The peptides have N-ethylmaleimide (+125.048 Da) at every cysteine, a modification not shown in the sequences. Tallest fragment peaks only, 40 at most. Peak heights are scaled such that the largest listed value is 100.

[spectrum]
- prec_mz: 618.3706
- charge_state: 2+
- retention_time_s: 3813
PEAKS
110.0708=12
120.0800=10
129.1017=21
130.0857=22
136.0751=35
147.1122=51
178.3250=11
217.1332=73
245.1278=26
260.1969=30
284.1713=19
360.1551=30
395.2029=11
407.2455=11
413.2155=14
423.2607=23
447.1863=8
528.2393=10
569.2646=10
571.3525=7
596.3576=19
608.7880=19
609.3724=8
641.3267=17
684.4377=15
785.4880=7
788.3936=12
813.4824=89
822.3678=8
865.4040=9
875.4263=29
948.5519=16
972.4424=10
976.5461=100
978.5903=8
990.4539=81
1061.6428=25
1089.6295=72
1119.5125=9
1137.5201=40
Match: TRVTLLEYLK
Assignment confidence: almost certain, 99%
Modified residues: none
Elemental formula: C57H98N14O16
Mass error: -1.5 ppm
Intensity explained: 50%
Backbone bonds with an ion: 6 of 9
Precursor neutral mass: 1234.727 Da
Interpreted peaks:
- y1, 147.1122
- y2, 260.1969
- y3, 423.2607
- y8, 978.5903
- b5, 571.3525
- b6, 684.4377
- b7, 813.4824
- b7²⁺, 407.2455
- b8, 976.5461
- b9, 1089.6295
- y1-H2O, 129.1017
- y1-NH3, 130.0857
- a7, 785.4880
- a8, 948.5519
- parent-H2O²⁺, 609.3724
- immonium Y, 136.0751

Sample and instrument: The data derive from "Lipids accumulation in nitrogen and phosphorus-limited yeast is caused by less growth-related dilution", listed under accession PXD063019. The study's record names Yarrowia lipolytica and Rhodotorula toruloides. Sample details: strain: IFO0880; material: cells; method: label-free data-dependent acquisition, Orbitrap Fusion Lumos. The peptides result from digestion with trypsin. Tandem mass spectra were obtained by HCD.